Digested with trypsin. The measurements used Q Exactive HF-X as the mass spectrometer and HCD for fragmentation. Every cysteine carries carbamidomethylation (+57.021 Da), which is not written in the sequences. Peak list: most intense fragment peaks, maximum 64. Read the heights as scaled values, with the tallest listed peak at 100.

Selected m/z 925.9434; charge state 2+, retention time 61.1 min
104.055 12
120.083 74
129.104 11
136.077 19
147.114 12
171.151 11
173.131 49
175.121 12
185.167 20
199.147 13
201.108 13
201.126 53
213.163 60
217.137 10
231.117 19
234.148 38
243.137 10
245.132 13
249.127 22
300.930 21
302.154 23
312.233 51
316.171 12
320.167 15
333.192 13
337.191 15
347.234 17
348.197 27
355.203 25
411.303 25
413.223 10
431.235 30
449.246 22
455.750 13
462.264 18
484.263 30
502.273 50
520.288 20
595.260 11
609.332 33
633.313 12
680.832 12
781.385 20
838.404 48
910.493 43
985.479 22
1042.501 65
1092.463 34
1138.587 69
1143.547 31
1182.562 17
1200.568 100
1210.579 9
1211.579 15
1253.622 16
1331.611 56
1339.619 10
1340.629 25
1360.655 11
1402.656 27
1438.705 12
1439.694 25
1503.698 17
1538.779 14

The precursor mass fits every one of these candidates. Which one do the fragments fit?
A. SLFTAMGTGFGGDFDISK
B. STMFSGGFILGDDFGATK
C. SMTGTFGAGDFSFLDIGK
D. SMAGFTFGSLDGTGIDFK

The answer is SLFTAMGTGFGGDFDISK, option A.

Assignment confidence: fairly high
Annotation: 147.114 (y1 +K) | 234.148 (y2 +S) | 347.234 (y3 +I) | 462.264 (y4 +D) | 609.332 (y5 +F) | 781.385 (y7 +GD) | 838.404 (y8 +G) | 985.479 (y9 +F) | 1042.501 (y10 +G) | 1143.547 (y11 +T) | 1200.568 (y12 +G) | 1331.611 (y13 +M) | 1402.656 (y14 +A) | 1503.698 (y15 +T) | 201.126 (b2 +SL) | 348.197 (b3 +F) | 449.246 (b4 +T) | 520.288 (b5 +A) | 129.104 (y1-18) | 1182.562 (y12-18) | 431.235 (b4-18) | 502.273 (b5-18) | 633.313 (b6-18) | 173.131 (a2) | 231.117 (int. FT-18) | 249.127 (int. FT) | 302.154 (int. FTA-18) | 320.167 (int. FTA) | 104.055 (Imm-M) | 120.083 (Imm-F)
Likely interfering peptide: VLVVVEDTNDFATLSAR (2+, m/z 925.00): 175.121 (y1) | 213.163 (b2) | 312.233 (b3) | 333.192 (y3) | 411.303 (b4) | 1210.579 (y11) | 1438.705 (y13)